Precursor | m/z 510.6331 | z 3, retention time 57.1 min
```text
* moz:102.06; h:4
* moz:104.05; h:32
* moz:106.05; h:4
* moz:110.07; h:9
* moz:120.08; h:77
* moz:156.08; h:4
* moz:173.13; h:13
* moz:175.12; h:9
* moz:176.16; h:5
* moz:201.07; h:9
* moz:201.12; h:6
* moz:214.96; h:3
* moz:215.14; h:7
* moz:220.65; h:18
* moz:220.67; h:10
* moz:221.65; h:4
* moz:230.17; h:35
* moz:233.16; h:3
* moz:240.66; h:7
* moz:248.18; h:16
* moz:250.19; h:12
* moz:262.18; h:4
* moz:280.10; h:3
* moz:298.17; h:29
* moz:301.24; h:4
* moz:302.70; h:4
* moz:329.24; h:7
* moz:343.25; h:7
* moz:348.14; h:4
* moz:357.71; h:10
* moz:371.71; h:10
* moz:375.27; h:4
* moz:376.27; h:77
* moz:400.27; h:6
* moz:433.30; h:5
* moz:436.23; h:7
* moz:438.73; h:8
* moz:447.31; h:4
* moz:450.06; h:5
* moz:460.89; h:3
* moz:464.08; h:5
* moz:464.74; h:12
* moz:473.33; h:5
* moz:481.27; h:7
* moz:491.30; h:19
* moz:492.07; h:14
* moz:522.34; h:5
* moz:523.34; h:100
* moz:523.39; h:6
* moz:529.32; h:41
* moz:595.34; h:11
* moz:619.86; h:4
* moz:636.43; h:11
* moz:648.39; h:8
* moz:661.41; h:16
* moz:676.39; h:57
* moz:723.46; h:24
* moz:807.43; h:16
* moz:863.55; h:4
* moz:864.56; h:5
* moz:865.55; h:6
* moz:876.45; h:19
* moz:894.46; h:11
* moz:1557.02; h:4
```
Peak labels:
y1 +K(+229.16): 376.27
y2 +F: 523.34
y2++: 262.18
y3 +L: 636.43
y4 +S: 723.46
b1 +(+229.16)-V: 329.24
b2 +A: 400.27
b3 +E: 529.32
b4 +F: 676.39
b5 +M: 807.43
b6 +S: 894.46
b6-H2O: 876.45
a1: 301.24
a4: 648.39
int. SL-CO: 173.13
int. SL: 201.12
immonium E: 102.06
immonium M: 104.05
immonium F: 120.08
whole tag: 230.17
Possible peptides:
* (+229.16)-VAEFMSLFK(+229.16): very high
Modified residues: a TMT 6/10/11-plex tag on the N-terminus and a TMT 6/10/11-plex tag on K9
Molecular formula: C67[13C]8H118N12[15N]2O17S
Theoretical neutral mass: 1528.8729 Da
Precursor error: +3.0 ppm
Share of listed intensity explained: 62%
Bonds covered: 8 of 8
Protein: Periplasmic [NiFe] hydrogenase large subunit (DQK91_07035, A0A6P1ZIP9)
Location: 242-250
Observed mass: 1528.877 Da

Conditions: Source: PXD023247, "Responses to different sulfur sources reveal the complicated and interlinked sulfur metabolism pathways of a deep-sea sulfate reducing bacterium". Source organism: Oceanidesulfovibrio marinus. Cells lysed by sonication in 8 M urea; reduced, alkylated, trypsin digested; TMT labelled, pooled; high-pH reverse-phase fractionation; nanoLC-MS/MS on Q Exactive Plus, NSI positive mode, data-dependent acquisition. Experimental condition: run type: fraction series; strain: CS1; material: cells. The proteins underwent trypsin digestion. Tandem mass spectra were obtained on Q Exactive Plus by means of HCD fragmentation.